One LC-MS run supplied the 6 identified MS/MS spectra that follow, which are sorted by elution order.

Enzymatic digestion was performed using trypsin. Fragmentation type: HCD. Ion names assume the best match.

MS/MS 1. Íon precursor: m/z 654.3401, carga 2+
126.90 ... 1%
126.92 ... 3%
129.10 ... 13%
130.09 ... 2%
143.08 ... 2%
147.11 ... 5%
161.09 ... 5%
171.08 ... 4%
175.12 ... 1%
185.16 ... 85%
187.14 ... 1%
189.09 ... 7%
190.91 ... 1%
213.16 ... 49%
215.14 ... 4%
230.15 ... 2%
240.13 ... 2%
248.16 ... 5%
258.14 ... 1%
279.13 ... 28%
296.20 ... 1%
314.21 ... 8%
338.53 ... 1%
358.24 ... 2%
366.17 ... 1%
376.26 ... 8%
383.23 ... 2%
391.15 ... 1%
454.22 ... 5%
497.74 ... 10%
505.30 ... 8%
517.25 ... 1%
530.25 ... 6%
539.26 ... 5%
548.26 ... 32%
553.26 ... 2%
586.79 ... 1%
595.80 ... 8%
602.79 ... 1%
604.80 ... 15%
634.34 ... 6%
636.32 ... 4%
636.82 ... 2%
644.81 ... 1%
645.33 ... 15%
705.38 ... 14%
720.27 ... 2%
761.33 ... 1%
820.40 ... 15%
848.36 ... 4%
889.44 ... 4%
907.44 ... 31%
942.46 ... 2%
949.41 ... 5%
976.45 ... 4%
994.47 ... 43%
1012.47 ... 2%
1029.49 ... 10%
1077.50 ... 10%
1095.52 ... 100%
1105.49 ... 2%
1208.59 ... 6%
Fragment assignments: 147.11 [y1], 248.16 [y2], 376.26 [y3], 907.44 [y8], 454.22 [y8^2], 994.47 [y9], 497.74 [y9^2], 1095.52 [y10], 548.26 [y10^2], 1208.59 [y11], 604.80 [y11^2], 213.16 [b2], 314.21 [b3], 129.10 [y1-H2O], 130.09 [y1-NH3], 230.15 [y2-H2O], 358.24 [y3-H2O], 976.45 [y9-H2O], 1077.50 [y10-H2O], 539.26 [y10-H2O^2], 595.80 [y11-H2O^2], 296.20 [b3-H2O], 383.23 [b4-H2O], 185.16 [a2], 645.33 [precursor-H2O^2], 161.09 [int TS-CO], 171.08 [int TS-H2O], 187.14 [int LT-CO], 189.09 [int TS], 215.14 [int LT]
Proposed peptides:
1. VLTSDDAETKTK (very strong)
Share of listed intensity explained: 78%
Order taken from the database: D5-T9

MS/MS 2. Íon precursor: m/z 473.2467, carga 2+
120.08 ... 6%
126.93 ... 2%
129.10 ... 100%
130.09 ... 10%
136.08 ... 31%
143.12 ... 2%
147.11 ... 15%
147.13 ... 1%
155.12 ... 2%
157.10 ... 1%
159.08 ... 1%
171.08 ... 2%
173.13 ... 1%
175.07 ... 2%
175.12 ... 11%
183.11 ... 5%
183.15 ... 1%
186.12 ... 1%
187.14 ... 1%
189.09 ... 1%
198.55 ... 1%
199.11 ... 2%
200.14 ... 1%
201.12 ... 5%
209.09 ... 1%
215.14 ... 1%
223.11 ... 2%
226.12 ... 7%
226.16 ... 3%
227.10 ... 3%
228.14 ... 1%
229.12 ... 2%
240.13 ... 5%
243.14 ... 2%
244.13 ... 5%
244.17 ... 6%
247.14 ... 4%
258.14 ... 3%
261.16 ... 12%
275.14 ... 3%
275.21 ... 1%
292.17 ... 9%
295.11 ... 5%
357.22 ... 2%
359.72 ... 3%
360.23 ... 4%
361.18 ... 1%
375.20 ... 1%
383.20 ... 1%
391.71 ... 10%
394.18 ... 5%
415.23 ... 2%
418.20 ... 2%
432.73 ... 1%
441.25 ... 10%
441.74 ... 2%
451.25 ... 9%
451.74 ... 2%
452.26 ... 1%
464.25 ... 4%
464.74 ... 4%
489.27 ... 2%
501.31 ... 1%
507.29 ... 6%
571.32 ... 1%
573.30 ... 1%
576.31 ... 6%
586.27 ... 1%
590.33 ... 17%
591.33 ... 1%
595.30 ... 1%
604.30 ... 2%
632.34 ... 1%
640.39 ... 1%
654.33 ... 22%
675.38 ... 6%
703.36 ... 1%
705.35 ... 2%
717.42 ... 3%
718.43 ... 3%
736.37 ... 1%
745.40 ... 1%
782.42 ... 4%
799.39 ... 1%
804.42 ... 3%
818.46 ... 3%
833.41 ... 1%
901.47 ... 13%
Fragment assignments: 147.11 [y1], 261.16 [y2], 360.23 [y3], 507.29 [y4], 654.33 [y5], 782.42 [y6], 391.71 [y6^2], 292.17 [b2], 586.27 [b4], 799.39 [b6], 129.10 [y1-H2O], 130.09 [y1-NH3], 243.14 [y2-H2O], 244.13 [y2-NH3], 590.33 [y5-CH4SO], 359.72 [y6-CH4SO^2], 383.20 [y6-NH3^2], 275.14 [b2-NH3], 375.20 [b3-CH4SO], 441.25 [precursor-CH4SO^2], 464.74 [precursor-NH3^2], 361.18 [int FVN], 394.18 [int M(+15.99)FV], 120.08 [imm. F], 136.08 [imm. Y]
Proposed peptides:
1. YKM(+15.99)FVNK (very strong)
Share of listed intensity explained: 63%
Order taken from the database: none

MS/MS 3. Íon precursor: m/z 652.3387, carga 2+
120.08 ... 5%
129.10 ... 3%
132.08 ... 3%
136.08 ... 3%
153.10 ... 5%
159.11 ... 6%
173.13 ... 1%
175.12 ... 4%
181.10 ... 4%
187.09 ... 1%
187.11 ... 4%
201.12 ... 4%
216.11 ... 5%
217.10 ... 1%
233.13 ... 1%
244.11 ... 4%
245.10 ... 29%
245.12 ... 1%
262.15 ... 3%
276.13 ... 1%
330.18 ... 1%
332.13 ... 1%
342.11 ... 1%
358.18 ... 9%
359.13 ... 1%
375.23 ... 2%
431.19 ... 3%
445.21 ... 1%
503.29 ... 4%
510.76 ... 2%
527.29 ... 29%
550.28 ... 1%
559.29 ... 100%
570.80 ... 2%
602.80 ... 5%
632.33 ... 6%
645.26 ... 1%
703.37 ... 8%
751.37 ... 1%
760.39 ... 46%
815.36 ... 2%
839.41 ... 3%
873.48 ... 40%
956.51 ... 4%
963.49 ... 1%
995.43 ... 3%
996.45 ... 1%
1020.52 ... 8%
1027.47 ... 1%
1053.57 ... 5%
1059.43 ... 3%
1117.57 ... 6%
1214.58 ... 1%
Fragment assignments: 175.12 [y1], 262.15 [y2], 375.23 [y3], 503.29 [y4], 632.33 [y5], 703.37 [y6], 760.39 [y7], 873.48 [y8], 1020.52 [y9], 510.76 [y9^2], 1117.57 [y10], 559.29 [y10^2], 602.80 [y11^2], 187.11 [b2], 431.19 [b4], 956.51 [y9-CH4SO], 1053.57 [y10-CH4SO], 527.29 [y10-CH4SO^2], 550.28 [y10-H2O^2], 159.11 [a2], 173.13 [int LS-CO], 201.12 [int LS], 217.10 [int PM(+15.99)-CO], 245.10 [int PM(+15.99)], 332.13 [int SPM(+15.99)], 358.18 [int PM(+15.99)I], 445.21 [int SPM(+15.99)I]
Proposed peptides:
1. VSPM(+15.99)IGAEQLSR (very strong)
Share of listed intensity explained: 85%
Order taken from the database: none

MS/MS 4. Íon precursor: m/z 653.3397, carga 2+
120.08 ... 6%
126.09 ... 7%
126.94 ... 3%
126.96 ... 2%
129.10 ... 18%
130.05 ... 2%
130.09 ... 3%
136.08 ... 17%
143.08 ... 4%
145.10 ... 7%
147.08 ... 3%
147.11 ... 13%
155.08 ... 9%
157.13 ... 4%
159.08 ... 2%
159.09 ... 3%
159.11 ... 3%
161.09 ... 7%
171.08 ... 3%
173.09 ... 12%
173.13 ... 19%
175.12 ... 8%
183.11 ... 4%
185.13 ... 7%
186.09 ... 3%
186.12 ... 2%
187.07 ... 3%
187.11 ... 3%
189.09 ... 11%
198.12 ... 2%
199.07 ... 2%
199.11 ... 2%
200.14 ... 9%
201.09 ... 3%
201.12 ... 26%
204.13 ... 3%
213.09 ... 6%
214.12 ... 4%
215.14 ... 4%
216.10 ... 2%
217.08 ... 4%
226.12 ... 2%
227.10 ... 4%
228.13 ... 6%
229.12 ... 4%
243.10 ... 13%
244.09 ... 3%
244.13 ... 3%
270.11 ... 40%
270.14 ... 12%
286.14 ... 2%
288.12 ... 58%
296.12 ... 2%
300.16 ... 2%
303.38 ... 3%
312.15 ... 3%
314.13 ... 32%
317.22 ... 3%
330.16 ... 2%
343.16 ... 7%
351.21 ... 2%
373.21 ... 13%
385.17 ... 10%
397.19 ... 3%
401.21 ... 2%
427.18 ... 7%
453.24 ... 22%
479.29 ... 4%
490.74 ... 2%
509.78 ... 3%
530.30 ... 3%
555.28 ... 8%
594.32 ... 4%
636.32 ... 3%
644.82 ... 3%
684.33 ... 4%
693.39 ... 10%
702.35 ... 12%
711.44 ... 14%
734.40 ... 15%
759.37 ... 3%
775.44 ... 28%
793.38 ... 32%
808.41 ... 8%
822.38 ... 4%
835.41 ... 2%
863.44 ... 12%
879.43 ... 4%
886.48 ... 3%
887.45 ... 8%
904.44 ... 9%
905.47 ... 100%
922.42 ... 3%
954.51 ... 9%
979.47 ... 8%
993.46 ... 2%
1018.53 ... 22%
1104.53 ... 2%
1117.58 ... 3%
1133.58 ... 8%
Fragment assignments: 147.11 [y1], 204.13 [y2], 351.21 [y3], 479.29 [y4], 594.32 [y5], 693.39 [y6], 808.41 [y7], 905.47 [y8], 453.24 [y8^2], 509.78 [y9^2], 1133.58 [y10], 173.09 [b2], 288.12 [b3], 401.21 [b4], 129.10 [y1-H2O], 130.09 [y1-NH3], 186.12 [y2-H2O], 187.11 [y2-NH3], 887.45 [y8-H2O], 155.08 [b2-H2O], 270.11 [b3-H2O], 145.10 [a2], 373.21 [a4], 644.82 [precursor-NH3^2], 312.15 [int PDV], 330.16 [int TDL], 427.18 [int PDVD], 555.28 [int PDVDK], 702.35 [int PDVDKF], 120.08 [imm. F]
Proposed peptides:
1. ATDLPDVDKFGK (very strong)
Share of listed intensity explained: 45%
Order taken from the database: A1-T2

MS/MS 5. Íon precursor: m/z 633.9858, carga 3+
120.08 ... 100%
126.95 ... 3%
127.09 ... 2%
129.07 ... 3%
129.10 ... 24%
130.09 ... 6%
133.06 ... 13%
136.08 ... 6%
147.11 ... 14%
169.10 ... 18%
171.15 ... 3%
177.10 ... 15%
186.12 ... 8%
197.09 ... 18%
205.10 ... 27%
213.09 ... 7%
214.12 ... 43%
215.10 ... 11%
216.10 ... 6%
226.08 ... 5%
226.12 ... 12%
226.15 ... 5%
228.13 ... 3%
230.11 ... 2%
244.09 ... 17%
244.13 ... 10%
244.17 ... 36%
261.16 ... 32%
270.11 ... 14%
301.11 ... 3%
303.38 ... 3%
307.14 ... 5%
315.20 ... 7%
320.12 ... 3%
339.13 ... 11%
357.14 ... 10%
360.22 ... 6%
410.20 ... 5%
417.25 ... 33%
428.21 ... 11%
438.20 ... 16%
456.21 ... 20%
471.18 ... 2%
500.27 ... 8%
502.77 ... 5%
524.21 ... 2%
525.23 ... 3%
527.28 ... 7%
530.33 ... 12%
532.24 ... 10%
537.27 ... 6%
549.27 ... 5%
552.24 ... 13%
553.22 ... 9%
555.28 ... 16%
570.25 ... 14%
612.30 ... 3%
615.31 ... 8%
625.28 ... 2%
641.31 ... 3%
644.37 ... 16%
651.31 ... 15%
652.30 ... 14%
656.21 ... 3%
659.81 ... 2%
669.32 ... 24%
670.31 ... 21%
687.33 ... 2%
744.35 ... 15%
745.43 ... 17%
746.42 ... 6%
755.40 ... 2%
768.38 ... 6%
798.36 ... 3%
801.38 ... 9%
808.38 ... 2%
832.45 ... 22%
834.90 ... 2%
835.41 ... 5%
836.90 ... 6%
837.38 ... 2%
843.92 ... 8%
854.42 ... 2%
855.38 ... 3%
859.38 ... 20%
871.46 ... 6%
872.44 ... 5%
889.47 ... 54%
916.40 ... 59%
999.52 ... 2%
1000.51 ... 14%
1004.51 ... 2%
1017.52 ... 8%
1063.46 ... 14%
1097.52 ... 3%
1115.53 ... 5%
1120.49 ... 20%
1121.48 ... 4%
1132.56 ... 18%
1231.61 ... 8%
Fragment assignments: 147.11 [y1], 261.16 [y2], 360.22 [y3], 417.25 [y4], 530.33 [y5], 644.37 [y6], 745.43 [y7], 832.45 [y8], 889.47 [y9], 1132.56 [y11], 843.92 [y17^2], 214.12 [b2], 570.25 [b6], 669.32 [b7], 768.38 [b8], 129.10 [y1-H2O], 130.09 [y1-NH3], 244.13 [y2-NH3], 871.46 [y9-H2O], 872.44 [y9-NH3], 999.52 [y10-H2O], 1000.51 [y10-NH3], 500.27 [y10-H2O^2], 1115.53 [y11-NH3], 835.41 [y17-NH3^2], 197.09 [b2-NH3], 552.24 [b6-H2O], 553.22 [b6-NH3], 651.31 [b7-H2O], 652.30 [b7-NH3], 186.12 [a2], 213.09 [int PD], 215.10 [int VD], 216.10 [int TN], 228.13 [int NL], 244.09 [int DQ], 270.11 [int PDG], 301.11 [int DQG], 357.14 [int PDGS], 456.21 [int PDGSV], 555.28 [int PDGSVV]
Proposed peptides:
1. VNPDGSVVDQGSTNLGVNK (very strong)
Share of listed intensity explained: 50%
Order taken from the database: V1-N2, P3-S6, D9-Q10

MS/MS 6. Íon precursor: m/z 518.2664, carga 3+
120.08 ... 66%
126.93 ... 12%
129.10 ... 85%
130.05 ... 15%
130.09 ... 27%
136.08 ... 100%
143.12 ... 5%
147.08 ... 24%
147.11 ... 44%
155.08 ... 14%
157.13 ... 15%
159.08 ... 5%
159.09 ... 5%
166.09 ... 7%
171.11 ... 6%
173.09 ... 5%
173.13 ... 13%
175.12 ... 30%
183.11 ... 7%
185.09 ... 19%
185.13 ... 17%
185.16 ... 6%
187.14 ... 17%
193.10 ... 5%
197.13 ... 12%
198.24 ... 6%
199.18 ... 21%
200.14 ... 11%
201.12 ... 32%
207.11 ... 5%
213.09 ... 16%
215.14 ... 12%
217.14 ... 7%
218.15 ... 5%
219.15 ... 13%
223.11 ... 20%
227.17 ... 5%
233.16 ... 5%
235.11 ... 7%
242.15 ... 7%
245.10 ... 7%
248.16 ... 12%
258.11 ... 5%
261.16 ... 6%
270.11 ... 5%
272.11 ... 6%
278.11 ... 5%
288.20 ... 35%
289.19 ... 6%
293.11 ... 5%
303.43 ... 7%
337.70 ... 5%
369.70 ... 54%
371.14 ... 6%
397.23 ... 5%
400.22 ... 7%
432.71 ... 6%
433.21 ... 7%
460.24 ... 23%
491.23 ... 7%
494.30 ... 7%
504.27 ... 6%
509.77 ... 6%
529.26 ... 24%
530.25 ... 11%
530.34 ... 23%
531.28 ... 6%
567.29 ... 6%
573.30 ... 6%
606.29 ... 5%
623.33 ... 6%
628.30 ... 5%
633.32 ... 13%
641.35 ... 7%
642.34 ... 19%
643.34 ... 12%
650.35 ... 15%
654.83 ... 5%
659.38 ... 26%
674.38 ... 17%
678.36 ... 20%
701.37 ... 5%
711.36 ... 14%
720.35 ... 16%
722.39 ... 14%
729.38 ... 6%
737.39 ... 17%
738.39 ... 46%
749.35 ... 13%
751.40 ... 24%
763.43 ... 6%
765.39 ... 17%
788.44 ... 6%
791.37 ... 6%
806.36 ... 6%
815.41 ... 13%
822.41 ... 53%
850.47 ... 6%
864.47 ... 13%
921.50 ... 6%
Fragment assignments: 147.11 [y1], 248.16 [y2], 494.30 [y4], 738.39 [y6], 369.70 [y6^2], 720.35 [y12^2], 701.37 [b6], 815.41 [b7], 530.25 [b9^2], 129.10 [y1-H2O], 130.09 [y1-NH3], 674.38 [y6-CH4SO], 337.70 [y6-CH4SO^2], 711.36 [y12-H2O^2], 491.23 [int PM(+15.99)FV], 120.08 [imm. F]
Proposed peptides:
1. LKEQMANPM(+15.99)FVTK (very strong)
Share of listed intensity explained: 29%
Order taken from the database: K2-A6, P8-M9, F10-V11